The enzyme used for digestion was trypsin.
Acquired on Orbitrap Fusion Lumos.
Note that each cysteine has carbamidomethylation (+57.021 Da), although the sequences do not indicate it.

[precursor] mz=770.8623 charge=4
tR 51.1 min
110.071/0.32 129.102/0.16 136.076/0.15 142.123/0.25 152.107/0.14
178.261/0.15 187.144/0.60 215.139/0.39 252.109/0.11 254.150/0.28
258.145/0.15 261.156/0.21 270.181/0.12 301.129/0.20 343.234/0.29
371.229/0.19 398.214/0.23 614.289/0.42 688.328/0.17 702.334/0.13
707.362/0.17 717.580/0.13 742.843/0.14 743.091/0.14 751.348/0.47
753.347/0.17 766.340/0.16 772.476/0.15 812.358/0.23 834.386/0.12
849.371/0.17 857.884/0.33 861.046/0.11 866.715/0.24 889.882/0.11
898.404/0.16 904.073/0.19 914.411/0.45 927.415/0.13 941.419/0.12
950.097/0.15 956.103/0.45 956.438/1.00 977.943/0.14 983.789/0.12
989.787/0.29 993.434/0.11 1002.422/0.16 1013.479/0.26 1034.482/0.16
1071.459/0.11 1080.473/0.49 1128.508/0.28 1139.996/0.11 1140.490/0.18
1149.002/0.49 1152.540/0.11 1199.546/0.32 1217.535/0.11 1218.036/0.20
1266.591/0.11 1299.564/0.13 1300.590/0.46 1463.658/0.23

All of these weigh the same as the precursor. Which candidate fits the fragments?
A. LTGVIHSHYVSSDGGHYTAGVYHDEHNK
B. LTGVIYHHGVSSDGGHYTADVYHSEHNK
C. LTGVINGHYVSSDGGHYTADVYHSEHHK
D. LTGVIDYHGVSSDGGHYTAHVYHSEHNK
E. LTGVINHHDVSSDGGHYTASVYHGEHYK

Candidate B, LTGVIYHHGVSSDGGHYTADVYHSEHNK.

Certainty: secure
Labelled peaks:
imm. H	110.071
y(1)-H2O+	129.102
imm. Y	136.076
a(2)+	187.144
b(2)+	215.139
int(HN)	252.109
b(3)-H2O+	254.150
int(TGV)	258.145
y(2)+	261.156
int(GVI)	270.181
int(YH)	301.129
a(4)+	343.234
b(4)+	371.229
y(3)+	398.214
y(5)+	614.289
y(6)+	751.348
y(21)+++	766.340
y(15)-NH3++	849.371
y(15)++	857.884
y(24)+++	904.073
y(7)+	914.411
y(26)+++	956.103
y(26)+++ 13C	956.438
y(27)+++	989.787
y(18)++	1002.422
y(8)+	1013.479
b(20)++	1034.482
y(20)-H2O++	1071.459
y(20)++	1080.473
y(9)+	1128.508
y(21)-H2O++	1139.996
y(21)-NH3++	1140.490
y(21)++	1149.002
y(10)+	1199.546
y(22)++	1217.535
y(22)++ 13C	1218.036
y(11)+	1300.590
y(12)+	1463.658